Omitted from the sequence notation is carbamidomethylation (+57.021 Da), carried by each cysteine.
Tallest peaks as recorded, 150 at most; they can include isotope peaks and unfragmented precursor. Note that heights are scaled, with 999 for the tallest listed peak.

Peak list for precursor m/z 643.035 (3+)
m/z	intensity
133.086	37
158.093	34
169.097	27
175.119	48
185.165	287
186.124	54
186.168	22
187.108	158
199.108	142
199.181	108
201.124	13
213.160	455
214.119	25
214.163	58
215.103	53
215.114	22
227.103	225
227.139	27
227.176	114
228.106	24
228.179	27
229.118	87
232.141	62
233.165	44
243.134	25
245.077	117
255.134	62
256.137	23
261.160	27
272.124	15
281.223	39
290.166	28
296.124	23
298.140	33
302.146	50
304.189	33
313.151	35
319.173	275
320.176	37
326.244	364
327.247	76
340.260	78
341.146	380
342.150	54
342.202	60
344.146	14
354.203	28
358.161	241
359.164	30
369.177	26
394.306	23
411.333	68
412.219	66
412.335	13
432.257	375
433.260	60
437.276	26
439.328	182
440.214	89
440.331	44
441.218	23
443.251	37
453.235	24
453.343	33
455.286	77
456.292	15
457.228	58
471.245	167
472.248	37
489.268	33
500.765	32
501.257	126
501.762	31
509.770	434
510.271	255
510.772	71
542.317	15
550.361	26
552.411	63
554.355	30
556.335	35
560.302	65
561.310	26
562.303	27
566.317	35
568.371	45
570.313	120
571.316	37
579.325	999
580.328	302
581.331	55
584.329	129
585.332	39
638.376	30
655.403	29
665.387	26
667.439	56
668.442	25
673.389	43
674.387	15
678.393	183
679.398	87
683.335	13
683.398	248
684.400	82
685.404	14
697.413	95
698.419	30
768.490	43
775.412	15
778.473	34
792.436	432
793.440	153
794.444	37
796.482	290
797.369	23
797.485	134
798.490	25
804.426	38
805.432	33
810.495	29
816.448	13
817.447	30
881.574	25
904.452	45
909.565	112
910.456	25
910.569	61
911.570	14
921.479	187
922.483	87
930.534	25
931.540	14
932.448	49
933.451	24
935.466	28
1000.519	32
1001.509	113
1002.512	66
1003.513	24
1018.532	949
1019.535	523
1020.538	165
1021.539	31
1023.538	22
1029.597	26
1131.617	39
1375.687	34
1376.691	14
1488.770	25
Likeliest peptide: VLLILDEIPENVFLSGR (prob. 99%)
Calculated monoisotopic mass: 1926.0826 Da | Intensity explained: 82% | Bonds covered: 15 of 16 | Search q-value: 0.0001 | Order taken from the database: V1-L2
Peak labels: 175.119 -> y1; 232.141 -> y2; 319.173 -> y3; 432.257 -> y4; 579.325 -> y5; 290.166 -> y5++; 678.393 -> y6; 792.436 -> y7; 921.479 -> y8; 1018.532 -> y9; 509.770 -> y9++; 1131.617 -> y10; 566.317 -> y10++; 1375.687 -> y12; 1488.770 -> y13; 213.160 -> b2; 326.244 -> b3; 439.328 -> b4; 552.411 -> b5; 667.439 -> b6; 796.482 -> b7; 909.565 -> b8; 158.093 -> y1-NH3; 215.114 -> y2-NH3; 302.146 -> y3-NH3; 562.303 -> y5-NH3; 775.412 -> y7-NH3; 904.452 -> y8-NH3; 1000.519 -> y9-H2O; 1001.509 -> y9-NH3; 500.765 -> y9-H2O++; 501.257 -> y9-NH3++; 778.473 -> b7-H2O; 185.165 -> a2; 411.333 -> a4; 768.490 -> a7; 881.574 -> a8; 186.124 -> int NV-CO; 199.108 -> int PE-CO; 199.181 -> int LL-CO; 201.124 -> int LS; 214.119 -> int NV; 227.103 -> int PE; 227.176 -> int LL; 229.118 -> int LD; 233.165 -> int FL-CO; 243.134 -> int EI; 245.077 -> int DE; 261.160 -> int FL; 340.260 -> int LLI; 341.146 -> int PEN; 342.202 -> int ILD; 358.161 -> int LDE; 440.214 -> int PENV; 453.343 -> int LLIL; 455.286 -> int LILD; 471.245 -> int ILDE; 186.168 -> a2 iso1; 214.163 -> b2 iso1; 228.106 -> int PE iso1; 228.179 -> int LL iso1; 320.176 -> y3 iso1; 327.247 -> b3 iso1; 342.150 -> int PEN iso1; 359.164 -> int LDE iso1; 412.335 -> a4 iso1; 433.260 -> y4 iso1; 440.331 -> b4 iso1; 441.218 -> int PENV iso1; 456.292 -> int LILD iso1; 472.248 -> int ILDE iso1; 501.762 -> y9-NH3++ iso1; 510.271 -> y9++ iso1; 510.772 -> y9++ iso2; 580.328 -> y5 iso1; 581.331 -> y5 iso2; 668.442 -> b6 iso1; 679.398 -> y6 iso1; 793.440 -> y7 iso1; 794.444 -> y7 iso2; 797.485 -> b7 iso1; 798.490 -> b7 iso2; 910.569 -> b8 iso1; 911.570 -> b8 iso2; 922.483 -> y8 iso1; 1002.512 -> y9-NH3 iso1; 1003.513 -> y9-NH3 iso2; 1019.535 -> y9 iso1; 1020.538 -> y9 iso2; 1021.539 -> y9 iso3; 1376.691 -> y12 iso1

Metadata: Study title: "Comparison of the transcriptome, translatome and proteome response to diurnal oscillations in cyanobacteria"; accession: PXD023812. Sample organism: Synechocystis sp. PCC 6803 substr. GT-I. Bead-beating lysis in 8 M urea/TEAB, DTT/CAA reduction-alkylation, Lys-C then trypsin digestion, C18 Sep-Pak cleanup; nanoLC on 50 cm C18 column, 90 min gradient, Q Exactive HF data-dependent Top 8 acquisition. The proteins had been digested by trypsin. Instrument used: Q Exactive HF. Fragmentation used: HCD.